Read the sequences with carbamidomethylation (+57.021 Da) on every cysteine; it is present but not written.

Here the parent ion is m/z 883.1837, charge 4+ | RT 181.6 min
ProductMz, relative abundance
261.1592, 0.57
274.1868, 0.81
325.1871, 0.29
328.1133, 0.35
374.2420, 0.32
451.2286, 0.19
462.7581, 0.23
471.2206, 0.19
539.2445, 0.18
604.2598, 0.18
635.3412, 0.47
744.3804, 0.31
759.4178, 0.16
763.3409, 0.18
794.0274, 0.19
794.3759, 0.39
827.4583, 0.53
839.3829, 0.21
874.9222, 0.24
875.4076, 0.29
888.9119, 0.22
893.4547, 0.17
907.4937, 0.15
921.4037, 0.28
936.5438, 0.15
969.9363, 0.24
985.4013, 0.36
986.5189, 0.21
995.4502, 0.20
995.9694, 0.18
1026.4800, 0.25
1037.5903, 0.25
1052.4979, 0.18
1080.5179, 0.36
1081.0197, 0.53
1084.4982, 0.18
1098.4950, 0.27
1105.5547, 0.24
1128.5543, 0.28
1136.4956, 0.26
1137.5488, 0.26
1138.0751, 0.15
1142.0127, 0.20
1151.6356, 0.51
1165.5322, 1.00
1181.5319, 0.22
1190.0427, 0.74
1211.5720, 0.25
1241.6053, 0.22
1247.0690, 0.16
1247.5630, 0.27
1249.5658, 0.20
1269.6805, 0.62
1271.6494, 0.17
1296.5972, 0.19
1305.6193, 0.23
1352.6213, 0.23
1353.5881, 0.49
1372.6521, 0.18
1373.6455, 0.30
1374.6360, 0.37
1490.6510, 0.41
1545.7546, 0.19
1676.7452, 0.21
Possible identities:
1) SQSSVKPLPINPDDLYVSVHGMPFSAMENDVR [highly likely]
Calculated monoisotopic mass: 3528.7017 Da | Intensity explained: 43% | Organism: Homo sapiens
Marked peaks: 274.1868 -> y2+, 763.3409 -> y6+, 921.4037 -> y8+, 1165.5322 -> y10+, 1353.5881 -> y12+, 1490.6510 -> y13+, 1676.7452 -> y15+, 969.9363 -> y17++, 1026.4800 -> y18++, 1190.0427 -> y21++, 1247.0690 -> y22++, 1105.5547 -> y30+++, 827.4583 -> b8+, 462.7581 -> b9++, 1037.5903 -> b10+, 1151.6356 -> b11+, 1181.5319 -> y21-NH3++, 471.2206 -> b5-H2O+, 907.4937 -> b9-NH3+, 325.1871 -> int PIN, 328.1133 -> int PDD, 604.2598 -> int PDDLY, 1247.5630 -> y22++ 13C

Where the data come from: The biological source of the sample is Homo sapiens. Sample details: strain: LoVo. The technique used to fragment the peptides was HCD.